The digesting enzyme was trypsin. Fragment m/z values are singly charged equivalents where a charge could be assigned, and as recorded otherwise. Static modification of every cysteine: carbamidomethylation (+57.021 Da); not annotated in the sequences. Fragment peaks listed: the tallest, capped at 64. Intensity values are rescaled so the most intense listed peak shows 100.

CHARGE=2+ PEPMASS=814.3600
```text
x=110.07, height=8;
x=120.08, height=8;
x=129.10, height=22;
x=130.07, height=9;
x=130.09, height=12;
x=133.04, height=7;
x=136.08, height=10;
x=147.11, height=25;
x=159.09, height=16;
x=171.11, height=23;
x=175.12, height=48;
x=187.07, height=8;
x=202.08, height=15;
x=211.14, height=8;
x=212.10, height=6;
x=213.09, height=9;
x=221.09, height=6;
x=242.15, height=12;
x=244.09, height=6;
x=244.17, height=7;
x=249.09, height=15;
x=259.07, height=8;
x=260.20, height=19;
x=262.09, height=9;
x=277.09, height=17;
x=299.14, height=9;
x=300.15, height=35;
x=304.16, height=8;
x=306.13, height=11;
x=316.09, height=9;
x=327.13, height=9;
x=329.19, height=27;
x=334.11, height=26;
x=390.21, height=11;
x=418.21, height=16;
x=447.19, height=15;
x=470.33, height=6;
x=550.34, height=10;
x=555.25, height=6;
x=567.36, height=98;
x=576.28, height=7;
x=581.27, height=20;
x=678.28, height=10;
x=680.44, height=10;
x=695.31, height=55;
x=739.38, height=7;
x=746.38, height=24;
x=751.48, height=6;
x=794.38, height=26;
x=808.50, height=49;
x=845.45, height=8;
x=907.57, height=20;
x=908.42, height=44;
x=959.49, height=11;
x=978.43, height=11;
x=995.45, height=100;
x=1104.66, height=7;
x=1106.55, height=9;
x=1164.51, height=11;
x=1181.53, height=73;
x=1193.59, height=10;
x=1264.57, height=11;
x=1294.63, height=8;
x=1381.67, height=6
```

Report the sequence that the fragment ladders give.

The precursor sits at m/z 814.3600 with charge 2+, so the neutral mass is 1626.705 Da.

y-ion ladder, read starting at the C-terminus, from H2O plus a proton (19.018):
y1 175.12: +156.10 = R
y2 304.16: +129.04 = E
y3 418.21: +114.05 = N
y4 581.27: +163.06 = Y
y5 695.31: +114.04 = N
y6 794.38: +99.07 = V
y7 908.42: +114.04 = N
y8 995.45: +87.03 = S
y9 1181.53: +186.08 = W
Delta (MH+ - last y): 446.18 = a gap (residues unknown)

b series, N-terminal residue first, counted from a proton (1.007):
b2 171.11: +170.10 = possibly A + V, or G + L/I
b3 300.15: +129.04 = E
b4 447.19: +147.04 = M(+15.99)

What the steps support is [gap 170.10]EM(ox)WSNVNYNER; they leave the rest open.

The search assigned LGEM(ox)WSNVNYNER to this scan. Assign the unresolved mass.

Gap 170.10 -> LG (170.106)
Calculated mass 1626.710 Da; observed 1626.705 Da.

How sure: 0.99
Annotated peaks:
136.08	immonium Y
159.09	immonium W
171.11	b(2)
175.12	y(1)
187.07	internal-GE
202.08	internal-SN
244.09	internal-NE
249.09	internal-EM(ox)-CO
259.07	internal-EM(ox)-H2O
277.09	internal-EM(ox)
300.15	b(3)
304.16	y(2)
316.09	internal-GEM(ox)-H2O
334.11	internal-GEM(ox)
418.21	y(3)
447.19	b(4)
581.27	y(4)
678.28	y(5)-NH3
695.31	y(5)
794.38	y(6)
908.42	y(7)
978.43	y(8)-NH3
995.45	y(8)
1164.51	y(9)-NH3
1181.53	y(9)
1264.57	y(10)-CH4SO